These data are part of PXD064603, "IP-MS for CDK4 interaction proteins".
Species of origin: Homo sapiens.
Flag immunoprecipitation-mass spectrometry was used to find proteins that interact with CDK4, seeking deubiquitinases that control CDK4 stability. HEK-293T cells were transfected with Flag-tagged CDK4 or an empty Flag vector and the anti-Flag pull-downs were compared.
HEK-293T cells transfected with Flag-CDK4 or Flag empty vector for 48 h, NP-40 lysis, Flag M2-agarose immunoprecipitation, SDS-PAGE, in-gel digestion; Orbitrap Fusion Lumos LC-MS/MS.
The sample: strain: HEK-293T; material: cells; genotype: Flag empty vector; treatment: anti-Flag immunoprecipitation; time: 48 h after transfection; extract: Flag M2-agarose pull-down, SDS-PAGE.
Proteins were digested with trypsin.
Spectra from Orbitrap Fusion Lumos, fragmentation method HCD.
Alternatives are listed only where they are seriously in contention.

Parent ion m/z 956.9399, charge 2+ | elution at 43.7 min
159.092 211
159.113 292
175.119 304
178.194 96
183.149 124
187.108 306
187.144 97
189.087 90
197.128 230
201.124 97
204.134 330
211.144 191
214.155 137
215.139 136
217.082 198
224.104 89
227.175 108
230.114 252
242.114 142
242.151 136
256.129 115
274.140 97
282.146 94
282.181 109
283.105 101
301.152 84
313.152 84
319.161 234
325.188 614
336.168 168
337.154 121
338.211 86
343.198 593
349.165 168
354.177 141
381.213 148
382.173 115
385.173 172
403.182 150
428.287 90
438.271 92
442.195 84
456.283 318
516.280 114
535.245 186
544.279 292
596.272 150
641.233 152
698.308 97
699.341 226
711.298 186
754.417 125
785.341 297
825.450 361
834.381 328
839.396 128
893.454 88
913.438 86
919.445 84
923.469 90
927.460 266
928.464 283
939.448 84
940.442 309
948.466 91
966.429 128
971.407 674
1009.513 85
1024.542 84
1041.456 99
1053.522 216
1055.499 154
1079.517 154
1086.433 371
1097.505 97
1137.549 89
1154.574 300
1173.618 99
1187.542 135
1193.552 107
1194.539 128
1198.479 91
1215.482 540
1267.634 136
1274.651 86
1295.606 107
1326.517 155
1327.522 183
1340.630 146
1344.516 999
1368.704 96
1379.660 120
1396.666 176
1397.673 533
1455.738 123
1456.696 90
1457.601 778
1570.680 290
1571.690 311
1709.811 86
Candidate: ITQLLEEDGESYWC[Propionamide]R
How sure: very likely
Calculated monoisotopic mass: 1911.8673 Da | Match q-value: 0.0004 | From protein: Embigin (EMB, Q6PCB8) | Neutral mass: 1911.865 Da
Matched peaks: 159.092 (Imm-W); 175.119 (y1); 187.144 (a2); 197.128 (b2-H2O); 215.139 (b2); 325.188 (b3-H2O); 343.198 (b3); 349.165 (y2); 428.287 (a4); 438.271 (b4-H2O); 456.283 (b4); 535.245 (y3); 698.308 (y4); 785.341 (y5); 971.407 (y7); 1086.433 (y8); 1215.482 (y9); 1326.517 (y10-H2O); 1327.522 (y10-H2O isotope); 1344.516 (y10); 1457.601 (y11); 1570.680 (y12); 1571.690 (y12 isotope)